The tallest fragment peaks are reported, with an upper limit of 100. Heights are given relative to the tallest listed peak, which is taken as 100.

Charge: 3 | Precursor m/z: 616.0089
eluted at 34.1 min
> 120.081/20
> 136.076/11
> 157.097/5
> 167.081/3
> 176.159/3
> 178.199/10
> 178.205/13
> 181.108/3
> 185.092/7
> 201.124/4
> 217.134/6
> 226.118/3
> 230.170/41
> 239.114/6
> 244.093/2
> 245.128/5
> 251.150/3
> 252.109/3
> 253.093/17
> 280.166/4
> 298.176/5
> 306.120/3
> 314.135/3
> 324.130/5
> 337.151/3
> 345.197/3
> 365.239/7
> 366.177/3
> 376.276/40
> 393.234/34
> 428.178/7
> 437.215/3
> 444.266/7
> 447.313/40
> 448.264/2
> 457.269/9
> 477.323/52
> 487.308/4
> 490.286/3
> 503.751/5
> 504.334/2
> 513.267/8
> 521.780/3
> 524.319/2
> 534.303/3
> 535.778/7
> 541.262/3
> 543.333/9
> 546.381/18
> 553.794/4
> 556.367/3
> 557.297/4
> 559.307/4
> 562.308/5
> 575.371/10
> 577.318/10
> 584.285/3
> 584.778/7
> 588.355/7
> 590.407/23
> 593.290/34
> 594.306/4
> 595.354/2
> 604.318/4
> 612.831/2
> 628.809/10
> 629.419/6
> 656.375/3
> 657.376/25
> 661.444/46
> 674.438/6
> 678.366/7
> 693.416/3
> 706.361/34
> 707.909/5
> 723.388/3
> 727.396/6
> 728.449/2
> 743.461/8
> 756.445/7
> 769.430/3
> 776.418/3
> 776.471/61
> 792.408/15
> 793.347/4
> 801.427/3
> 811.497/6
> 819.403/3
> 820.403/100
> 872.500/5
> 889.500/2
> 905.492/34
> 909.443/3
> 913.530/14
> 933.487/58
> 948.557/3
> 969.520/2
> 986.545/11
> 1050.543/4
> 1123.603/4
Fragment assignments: 136.076 [imm(Y)] | 157.097 [int. PS-CO] | 167.081 [int. PS-H2O] | 185.092 [int. PS] | 230.170 [whole tag] | 244.093 [int. EN] | 251.150 [int. LH] | 253.093 [int. HD] | 314.135 [int. PSE] | 324.130 [int. HDA] | 365.239 [a_1] | 366.177 [int. LHD] | 376.276 [y_1] | 393.234 [b_1] | 428.178 [int. PSEN] | 437.215 [int. LHDA] | 448.264 [y_6-H2O++] | 457.269 [y_6++] | 477.323 [y_2] | 490.286 [b_2] | 535.778 [b_7++] | 541.262 [int. PSENL] | 559.307 [b_3-H2O] | 577.318 [b_3] | 584.285 [b_8-H2O++] | 584.778 [b_8-NH3++] | 590.407 [y_3] | 593.290 [b_8++] | 628.809 [b_9++] | 661.444 [y_4] | 678.366 [a_4] | 706.361 [b_4] | 727.396 [y_11++] | 776.471 [y_5] | 792.408 [a_5] | 820.403 [b_5] | 905.492 [a_6] | 913.530 [y_6] | 933.487 [b_6]
ID: [+229.1629]-YPSENLHDAITK[+229.1629] 99%
PTMs: a TMT 6/10/11-plex tag on the N-terminus and a TMT 6/10/11-plex tag on K12 | Chemical formula: C77[13C]8H134N18[15N]2O25 | From protein: von Willebrand factor A domain-containing protein 8 (Vwa8, Q8CC88) | Protein positions: 671-682 | Protein's organism: Mus musculus | Neutral mass: 1845.005 Da

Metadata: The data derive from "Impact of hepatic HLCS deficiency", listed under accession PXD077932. Species sampled: Mus musculus. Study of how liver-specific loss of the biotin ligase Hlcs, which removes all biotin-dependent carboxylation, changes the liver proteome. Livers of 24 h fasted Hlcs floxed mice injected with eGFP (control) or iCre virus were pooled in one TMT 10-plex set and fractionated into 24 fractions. The sample: run type: fraction series; material: liver; genotype: Hlcs floxed; time: 24 h fasted; tmt mix: eGFP-injected control and iCre-injected Hlcs liver knockout; fraction: 2. The protein sample was treated with trypsin for digestion. Instrument: Orbitrap Fusion Lumos (fragmentation by HCD).